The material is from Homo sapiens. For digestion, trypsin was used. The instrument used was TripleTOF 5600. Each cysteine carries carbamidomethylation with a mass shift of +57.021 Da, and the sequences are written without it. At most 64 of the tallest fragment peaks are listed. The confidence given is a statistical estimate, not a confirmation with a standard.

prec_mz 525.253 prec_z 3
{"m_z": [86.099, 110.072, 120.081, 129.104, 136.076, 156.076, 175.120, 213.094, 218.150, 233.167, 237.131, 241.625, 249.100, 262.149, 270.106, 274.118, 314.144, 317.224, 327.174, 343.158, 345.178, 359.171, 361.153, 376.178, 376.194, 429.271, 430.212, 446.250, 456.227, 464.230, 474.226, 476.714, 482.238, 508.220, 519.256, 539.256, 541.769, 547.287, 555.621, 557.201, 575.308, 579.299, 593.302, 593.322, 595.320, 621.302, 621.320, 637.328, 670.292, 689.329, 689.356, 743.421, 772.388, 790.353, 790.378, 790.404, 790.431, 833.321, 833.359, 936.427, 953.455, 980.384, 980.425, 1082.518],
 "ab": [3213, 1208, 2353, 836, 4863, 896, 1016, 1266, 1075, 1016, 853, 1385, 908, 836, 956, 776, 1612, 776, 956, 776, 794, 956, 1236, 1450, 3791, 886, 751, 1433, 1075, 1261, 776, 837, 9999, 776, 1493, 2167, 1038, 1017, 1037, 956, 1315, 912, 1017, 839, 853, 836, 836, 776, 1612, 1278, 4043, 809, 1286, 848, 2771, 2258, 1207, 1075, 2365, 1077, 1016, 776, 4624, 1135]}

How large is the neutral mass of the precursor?
1572.737 Da = 3 × (m/z − 1.00728).

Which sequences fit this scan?
LCSLFYTNEEVAK
Confidence: confident
Not ruled out: -

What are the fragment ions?
86.099 = immonium L/I; 120.081 = immonium F; 129.104 = y1-18; 136.076 = immonium Y; 218.150 = y2; 274.118 = b2; 317.224 = y3; 345.178 = y6^2; 361.153 = b3; 456.227 = b4-18; 508.220 = CSLF internal; 519.256 = precursor-18^3; 541.769 = y9-18^2; 575.308 = y5; 621.302 = b5; 689.356 = y6; 772.388 = y7-18; 790.404 = y7; 936.427 = y8-17; 953.455 = y8; 1082.518 = y9-18

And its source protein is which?
Matrin-3 (MATR3, P43243), residues 805 to 817.